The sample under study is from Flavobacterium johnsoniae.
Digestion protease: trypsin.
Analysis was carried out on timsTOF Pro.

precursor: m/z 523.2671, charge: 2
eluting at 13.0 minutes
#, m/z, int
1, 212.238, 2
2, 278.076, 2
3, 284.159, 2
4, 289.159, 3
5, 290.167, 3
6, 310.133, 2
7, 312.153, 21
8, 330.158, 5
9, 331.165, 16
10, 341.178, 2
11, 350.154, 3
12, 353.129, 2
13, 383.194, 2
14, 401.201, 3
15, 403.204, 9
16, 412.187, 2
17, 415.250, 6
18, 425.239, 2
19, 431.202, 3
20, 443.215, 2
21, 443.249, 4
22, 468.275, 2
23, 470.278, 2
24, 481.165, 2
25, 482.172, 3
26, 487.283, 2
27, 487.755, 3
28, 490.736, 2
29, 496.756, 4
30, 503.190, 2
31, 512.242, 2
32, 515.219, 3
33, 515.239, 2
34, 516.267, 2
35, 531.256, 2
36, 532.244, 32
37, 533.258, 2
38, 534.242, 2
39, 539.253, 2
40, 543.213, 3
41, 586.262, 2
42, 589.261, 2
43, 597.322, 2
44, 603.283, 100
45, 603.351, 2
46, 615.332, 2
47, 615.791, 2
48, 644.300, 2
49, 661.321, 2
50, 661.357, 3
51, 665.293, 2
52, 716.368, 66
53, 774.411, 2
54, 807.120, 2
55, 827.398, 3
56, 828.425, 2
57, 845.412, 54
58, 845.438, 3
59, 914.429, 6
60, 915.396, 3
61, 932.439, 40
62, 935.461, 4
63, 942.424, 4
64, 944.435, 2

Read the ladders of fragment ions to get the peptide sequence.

The precursor has m/z 523.2671 and charge 2+, which gives a neutral mass of 1044.520 Da.

y ladder as read from the C-terminus, with water plus a proton (19.018) as the base:
y2 289.159: +270.141 = perhaps N + R (order unknown)
y3 403.204: +114.045 = N
y4 532.244: +129.040 = E
y5 603.283: +71.039 = A
y6 716.368: +113.085 = L/I
y7 845.412: +129.044 = E
y8 932.439: +87.027 = S
The whole peptide (MH+) lies 113.09 above the last y ion, matching L/I

Putting the steps together: LSELAEN[270.141]. This is not a full sequence. Leu and Ile weigh the same, so both are written L.

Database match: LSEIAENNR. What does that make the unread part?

270.141: NR, 270.144 by calculation
The whole peptide comes to 1044.520 Da, against 1044.520 measured.

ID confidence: confident, 99%
Fragment matches:
- y2, 289.159
- b3-H2O, 312.153
- int(SEIA), 401.201
- y3, 403.204
- b4-H2O, 425.239
- int(EIAE), 443.215
- b4, 443.249
- y4-NH3, 515.219
- y4, 532.244
- y5-NH3, 586.262
- y5, 603.283
- y6, 716.368
- y7-H2O, 827.398
- y7, 845.412
- y8-H2O, 914.429
- y8, 932.439